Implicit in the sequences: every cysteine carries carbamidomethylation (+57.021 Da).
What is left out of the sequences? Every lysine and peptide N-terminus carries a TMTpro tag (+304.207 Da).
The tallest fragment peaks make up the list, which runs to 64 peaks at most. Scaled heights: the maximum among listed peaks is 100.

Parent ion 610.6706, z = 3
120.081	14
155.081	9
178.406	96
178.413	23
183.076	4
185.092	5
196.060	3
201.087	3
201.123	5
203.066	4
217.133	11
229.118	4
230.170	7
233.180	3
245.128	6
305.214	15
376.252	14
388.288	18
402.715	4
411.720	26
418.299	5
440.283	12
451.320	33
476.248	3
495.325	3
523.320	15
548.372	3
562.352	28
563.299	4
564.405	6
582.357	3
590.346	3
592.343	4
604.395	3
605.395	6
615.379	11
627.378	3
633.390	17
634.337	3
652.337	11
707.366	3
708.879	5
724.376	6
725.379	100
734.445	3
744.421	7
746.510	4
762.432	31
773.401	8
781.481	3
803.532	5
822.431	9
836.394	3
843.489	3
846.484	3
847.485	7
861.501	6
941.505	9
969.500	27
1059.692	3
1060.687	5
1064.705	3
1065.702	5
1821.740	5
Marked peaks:
451.320,y1 +K
562.352,y2 +E[Dehydrated]
633.390,y3 +A
762.432,y4 +E
861.501,y5 +V
376.252,b1 +A
523.320,b2 +F
725.379,b4 +SD
822.431,b5 +P
969.500,b6 +F
615.379,y3-H2O
744.421,y4-H2O
843.489,y5-H2O
592.343,b3-H2O
707.366,b4-H2O
495.325,a2
582.357,a3
941.505,a6
155.081,internal-AE[Dehydrated]-CO
183.076,internal-AE[Dehydrated]
201.087,internal-EA
201.123,internal-VE-CO
203.066,internal-SD
217.133,internal-PF-CO
229.118,internal-VE
245.128,internal-PF
120.081,imm. F
305.214,cleaved tag
Putative peptide: AFSDPFVEAE[Dehydrated]K
How sure: 90%
Molecular formula: C73[13C]14H130N14[15N]4O24
Bond coverage: 9 of 10
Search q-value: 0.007
Observed mass: 1828.990 Da
Stretches of unproven order: S3-D4

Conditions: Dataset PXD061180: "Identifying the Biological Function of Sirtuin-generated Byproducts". Species sampled: Homo sapiens. Conditions of this sample: strain: HCT116; material: cell lysate; extract: soluble fraction after 48-58 °C heat gradient; multiplexed treatments: water control, O-acetyl-ADP-ribose, ADP-ribose, nicotinamide, NAD, AMP (1 mM each). Enzyme: trypsin. Mass spectrometer Orbitrap Fusion Lumos, fragmentation HCD.